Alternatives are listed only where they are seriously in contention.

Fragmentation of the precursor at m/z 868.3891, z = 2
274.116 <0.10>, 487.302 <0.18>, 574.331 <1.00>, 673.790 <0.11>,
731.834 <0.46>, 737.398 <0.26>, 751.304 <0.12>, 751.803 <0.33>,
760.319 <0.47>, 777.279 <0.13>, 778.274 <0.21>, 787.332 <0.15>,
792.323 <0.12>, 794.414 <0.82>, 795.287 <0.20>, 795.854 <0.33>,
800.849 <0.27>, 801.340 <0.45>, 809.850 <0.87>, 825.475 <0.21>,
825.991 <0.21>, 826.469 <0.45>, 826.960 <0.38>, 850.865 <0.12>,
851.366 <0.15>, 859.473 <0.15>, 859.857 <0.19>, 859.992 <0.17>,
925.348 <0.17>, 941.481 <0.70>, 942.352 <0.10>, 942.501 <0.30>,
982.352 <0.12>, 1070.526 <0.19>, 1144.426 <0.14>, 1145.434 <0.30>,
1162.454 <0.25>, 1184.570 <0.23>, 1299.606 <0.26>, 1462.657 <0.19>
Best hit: SWYDNEFGYSNRVV (near certain, 99%)
Modified residues: none | Theoretical neutral mass: 1734.7638 Da | Mass error: -0.1 ppm | Bond coverage: 11 of 13 | Protein match: Glyceraldehyde-3-phosphate dehydrogenase (GAPDH, P04406) | Position in protein: 312-325 | Species: Homo sapiens | Observed mass: 1734.764 Da | Residues the ladder does not order: S1-W2, N11-R12
Assignments: 487.30 [y4+], 574.33 [y5+ +S], 737.40 [y6+ +Y], 794.41 [y7+ +G], 941.48 [y8+ +F], 1070.53 [y9+ +E], 1184.57 [y10+ +N], 1299.61 [y11+ +D], 1462.66 [y12+ +Y], 731.83 [y12++], 274.12 [b2+ +SW], 795.29 [b6+], 942.35 [b7+ +F], 1162.45 [b9+ +GY], 760.32 [b12++ +SNR], 809.85 [b13++ +V], 777.28 [b6-H2O+], 778.27 [b6-NH3+], 925.35 [b7-NH3+], 982.35 [b8-NH3+], 1144.43 [b9-H2O+], 1145.43 [b9-NH3+], 751.30 [b12-H2O++], 751.80 [b12-NH3++], 800.85 [b13-H2O++], 801.34 [b13-NH3++]

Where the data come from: Taxon: Homo sapiens. The sample: material: peripheral blood mononuclear cells; clinical group: acute myeloid leukemia; extract: HLA-bound peptides (immunoprecipitation). The peptides were measured without protease digestion. Fragmentation: CID.